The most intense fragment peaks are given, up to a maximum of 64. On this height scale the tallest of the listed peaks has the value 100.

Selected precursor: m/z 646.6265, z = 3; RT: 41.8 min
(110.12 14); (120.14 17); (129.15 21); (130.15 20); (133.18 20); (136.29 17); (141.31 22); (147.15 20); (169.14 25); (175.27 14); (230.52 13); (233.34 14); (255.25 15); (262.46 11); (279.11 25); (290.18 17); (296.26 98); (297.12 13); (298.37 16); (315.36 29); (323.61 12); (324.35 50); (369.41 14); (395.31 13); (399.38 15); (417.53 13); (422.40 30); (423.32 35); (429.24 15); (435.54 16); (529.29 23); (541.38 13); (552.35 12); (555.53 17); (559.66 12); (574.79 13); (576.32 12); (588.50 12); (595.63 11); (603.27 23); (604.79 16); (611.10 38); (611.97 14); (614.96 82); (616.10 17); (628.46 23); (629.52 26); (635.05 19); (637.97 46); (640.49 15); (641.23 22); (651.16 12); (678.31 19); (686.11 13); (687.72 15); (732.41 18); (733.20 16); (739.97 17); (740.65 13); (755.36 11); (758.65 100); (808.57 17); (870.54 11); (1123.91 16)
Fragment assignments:
m/z 147.15: y1 +K
m/z 315.36: y3 +PA
m/z 429.24: y4 +N
m/z 576.32: y5 +F
m/z 732.41: y7 +GV
m/z 435.54: y8++ +H
m/z 758.65: y13++
m/z 423.32: b3 +C(cam)YV
m/z 755.36: b12++
m/z 129.15: y1-H2O
m/z 298.37: y3-NH3
m/z 133.18: a1
m/z 296.26: a2
m/z 395.31: a3
m/z 324.35: b2 or y9+++
m/z 110.12: imm H
m/z 120.14: imm F
m/z 136.29: imm Y
Candidate peptides:
1) C(cam)YVC(cam)EQQTHGVFNPAK (99%)
Modified residues: carbamidomethylation on C1 and carbamidomethylation on C4; Calculated monoisotopic mass: 1936.8560 Da; Mass error: +0.9 ppm; Matched intensity: 37%; Backbone bonds with an ion: 7 of 15; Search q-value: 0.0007; Taxon: Mus musculus

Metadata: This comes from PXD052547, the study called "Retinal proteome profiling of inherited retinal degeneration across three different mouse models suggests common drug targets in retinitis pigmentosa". Species sampled: Mus musculus. Experimental condition: material: retina; genotype: RhoP23H/WT heterozygous; health: retinitis pigmentosa model (autosomal dominant). The peptides result from digestion with trypsin. The instrument in this experiment was Orbitrap Fusion Lumos; ions were fragmented by HCD. Expect fragment mass errors of up to 0.5 m/z.